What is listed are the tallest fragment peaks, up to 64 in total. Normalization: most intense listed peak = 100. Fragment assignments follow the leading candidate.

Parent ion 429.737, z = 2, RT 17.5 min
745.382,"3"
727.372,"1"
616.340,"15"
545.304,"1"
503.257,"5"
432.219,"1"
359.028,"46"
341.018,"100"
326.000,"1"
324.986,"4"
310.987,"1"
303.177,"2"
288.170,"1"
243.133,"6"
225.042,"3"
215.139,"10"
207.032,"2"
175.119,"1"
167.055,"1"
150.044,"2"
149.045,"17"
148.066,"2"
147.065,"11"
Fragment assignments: 175.119: y1 +R, 303.177: y2 +Q, 432.219: y3 +E, 503.257: y4 +A, 616.340: y5 +L, 745.382: y6 +E, 243.133: b2 +LE, 727.372: y6-H2O, 215.139: a2
Best match: LELAEQR, high, 99%
PTMs: none | Monoisotopic mass: 857.4607 Da | Intensity explained: 19% | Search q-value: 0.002 | Cleavage: one end was not made by the enzyme | Residues the ladder does not order: none

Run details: The biological source of the sample is Escherichia coli. Digested with trypsin. Recorded on Orbitrap Astral.